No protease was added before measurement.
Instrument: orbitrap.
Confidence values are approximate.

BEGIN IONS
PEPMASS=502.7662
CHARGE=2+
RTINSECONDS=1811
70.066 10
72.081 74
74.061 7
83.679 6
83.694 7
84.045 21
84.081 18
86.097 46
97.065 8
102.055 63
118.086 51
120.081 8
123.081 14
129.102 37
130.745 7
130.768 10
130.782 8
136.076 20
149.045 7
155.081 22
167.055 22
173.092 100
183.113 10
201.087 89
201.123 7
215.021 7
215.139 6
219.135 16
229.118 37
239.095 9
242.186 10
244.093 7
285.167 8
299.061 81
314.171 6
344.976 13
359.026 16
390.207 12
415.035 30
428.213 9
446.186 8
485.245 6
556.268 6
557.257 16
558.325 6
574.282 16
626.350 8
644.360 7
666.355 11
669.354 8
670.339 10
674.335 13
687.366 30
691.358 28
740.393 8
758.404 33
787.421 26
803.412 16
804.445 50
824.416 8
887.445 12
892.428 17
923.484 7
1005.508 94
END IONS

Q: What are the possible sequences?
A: AEIKTTNEV
Chance of being right: 0.99
Close rivals: n/a

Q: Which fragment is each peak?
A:
72.081	immonium V
74.061	immonium T
84.045	immonium E-H2O
84.081	immonium K-NH3
86.097	immonium L/I
102.055	immonium E
118.086	y1
173.092	a2
201.087	b2
229.118	y2-H2O
242.186	internal-IK
244.093	internal-NE
314.171	b3
446.186	internal-TTNE
626.350	b6-H2O
644.360	b6
674.335	y6-NH3
691.358	y6
740.393	b7-H2O
758.404	b7
787.421	y7-NH3
804.445	y7
887.445	b8